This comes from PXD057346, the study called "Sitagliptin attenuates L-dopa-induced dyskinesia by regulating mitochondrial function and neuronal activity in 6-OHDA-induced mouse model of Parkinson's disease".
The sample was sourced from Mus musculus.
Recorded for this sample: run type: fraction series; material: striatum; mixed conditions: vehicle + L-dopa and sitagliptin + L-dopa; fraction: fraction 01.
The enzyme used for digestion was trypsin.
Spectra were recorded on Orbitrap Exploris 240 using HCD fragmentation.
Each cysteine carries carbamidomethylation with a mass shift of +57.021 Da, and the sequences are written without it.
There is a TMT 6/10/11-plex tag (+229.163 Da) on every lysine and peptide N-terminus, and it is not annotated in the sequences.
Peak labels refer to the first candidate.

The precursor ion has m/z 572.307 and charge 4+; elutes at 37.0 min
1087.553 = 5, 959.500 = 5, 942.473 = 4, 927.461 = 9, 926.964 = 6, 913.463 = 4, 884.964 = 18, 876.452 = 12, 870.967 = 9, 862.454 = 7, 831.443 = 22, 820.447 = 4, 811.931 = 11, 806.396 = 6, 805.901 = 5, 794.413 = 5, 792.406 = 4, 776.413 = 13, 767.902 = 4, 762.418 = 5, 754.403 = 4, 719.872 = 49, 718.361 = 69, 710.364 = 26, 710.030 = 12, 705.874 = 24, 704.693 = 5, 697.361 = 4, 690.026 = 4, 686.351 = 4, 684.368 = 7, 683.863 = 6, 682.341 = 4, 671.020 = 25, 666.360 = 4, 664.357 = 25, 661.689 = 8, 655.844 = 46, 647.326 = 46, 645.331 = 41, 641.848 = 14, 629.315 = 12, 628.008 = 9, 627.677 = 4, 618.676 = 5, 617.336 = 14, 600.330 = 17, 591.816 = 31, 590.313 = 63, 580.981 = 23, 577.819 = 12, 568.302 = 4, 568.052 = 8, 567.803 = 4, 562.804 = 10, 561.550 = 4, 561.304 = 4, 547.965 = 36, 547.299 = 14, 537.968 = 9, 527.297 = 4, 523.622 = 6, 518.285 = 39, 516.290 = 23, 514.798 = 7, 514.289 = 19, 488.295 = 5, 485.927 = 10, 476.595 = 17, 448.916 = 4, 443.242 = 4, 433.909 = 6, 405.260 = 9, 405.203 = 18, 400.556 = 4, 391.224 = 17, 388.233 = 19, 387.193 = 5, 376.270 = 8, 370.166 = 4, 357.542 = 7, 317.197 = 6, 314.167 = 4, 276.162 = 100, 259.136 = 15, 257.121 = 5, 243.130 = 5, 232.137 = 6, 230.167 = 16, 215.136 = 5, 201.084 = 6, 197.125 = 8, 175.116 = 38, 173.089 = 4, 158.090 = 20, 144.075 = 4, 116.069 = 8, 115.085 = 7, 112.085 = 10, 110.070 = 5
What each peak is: 276.162 is y2+, 718.361 is y6+, 590.313 is b13+++, 719.872 is b10-NH3++, 647.326 is y5+, 655.844 is b9-NH3++, 645.331 is b4+, 518.285 is y4+, 175.116 is y1+, 547.965 is y13+++, 591.816 is b8-NH3++, 664.357 is b9++, 671.020 is b15+++, 516.290 is b3+, 831.443 is y7+, 158.090 is y1-NH3+, 388.233 is b2+, 884.964 is b13++, 405.203 is y3+, 600.330 is b8++, 230.167 is whole tag, 259.136 is y2-NH3+, 547.299 is b12+++, 617.336 is a4+, 776.413 is b11-NH3++, 876.452 is b13-NH3++, 629.315 is y5-H2O+, 811.931 is b12-NH3++, 112.085 is Imm-R-NH3, 485.927 is b10+++, 628.008 is b14+++, 568.052 is precursor-NH3++++, 357.542 is b7+++, 201.084 is AE internal, 523.622 is b11+++, 317.197 is b1+, 215.136 is EL-CO internal, 243.130 is EL internal, 1087.553 is y9+, 959.500 is y8+, 488.295 is a3+, 257.121 is QQ internal, 387.193 is y3-H2O+, 568.302 is precursor-NH3++++ 13C, 443.242 is b9+++, 942.473 is y8-NH3+, 400.556 is b8+++, 527.297 is b7-NH3++, 173.089 is AE-CO internal, 314.167 is LAE internal, 820.447 is b12++, 567.803 is precursor-H2O++++
Likeliest peptide: SAQELRREQQLAEIETR [near certain, 99%]
Modifications: only the fixed ones | Molecular formula: C92[13C]4H165N30[15N]O33 | Calculated mass: 2285.2291 Da | Backbone bonds with an ion: 14 of 16 | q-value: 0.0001 | Source protein: BOS complex subunit NOMO1 (Nomo1, Q6GQT9) | Species: Mus musculus | Precursor neutral mass: 2285.199 Da | Order not fixed by the main ion series: L5-R7